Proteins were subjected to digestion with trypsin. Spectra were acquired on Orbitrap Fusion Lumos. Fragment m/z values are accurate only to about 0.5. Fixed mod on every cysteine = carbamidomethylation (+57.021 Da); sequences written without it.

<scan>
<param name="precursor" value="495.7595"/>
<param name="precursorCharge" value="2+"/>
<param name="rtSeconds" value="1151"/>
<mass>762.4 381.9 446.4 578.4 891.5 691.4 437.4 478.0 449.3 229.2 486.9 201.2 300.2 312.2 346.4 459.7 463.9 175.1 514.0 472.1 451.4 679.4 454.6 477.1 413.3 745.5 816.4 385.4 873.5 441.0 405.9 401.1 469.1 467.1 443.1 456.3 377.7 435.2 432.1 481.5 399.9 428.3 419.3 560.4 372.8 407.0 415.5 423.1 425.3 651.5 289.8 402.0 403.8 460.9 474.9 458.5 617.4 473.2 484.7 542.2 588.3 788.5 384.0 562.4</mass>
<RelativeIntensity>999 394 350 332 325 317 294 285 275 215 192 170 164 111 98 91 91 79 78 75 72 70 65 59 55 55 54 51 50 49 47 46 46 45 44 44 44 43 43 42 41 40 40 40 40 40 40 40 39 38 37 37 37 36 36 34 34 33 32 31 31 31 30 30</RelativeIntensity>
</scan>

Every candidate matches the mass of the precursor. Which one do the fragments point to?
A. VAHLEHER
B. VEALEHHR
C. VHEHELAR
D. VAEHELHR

The answer is B.

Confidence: very high, 99%
Peaks accounted for:
y1 175.1
a2 201.2
b2 229.2
b3 300.2
y2 312.2
y5(2+) 346.4
y6(2+) 381.9
b4 413.3
y7-H2O(2+) 437.4
y7(2+) 446.4
y3 449.3
precursor-H2O(2+) 486.9
y4-H2O 560.4
y4 578.4
b6 679.4
y5 691.4
y6 762.4
a7 788.5
b7 816.4
y7-H2O 873.5
y7 891.5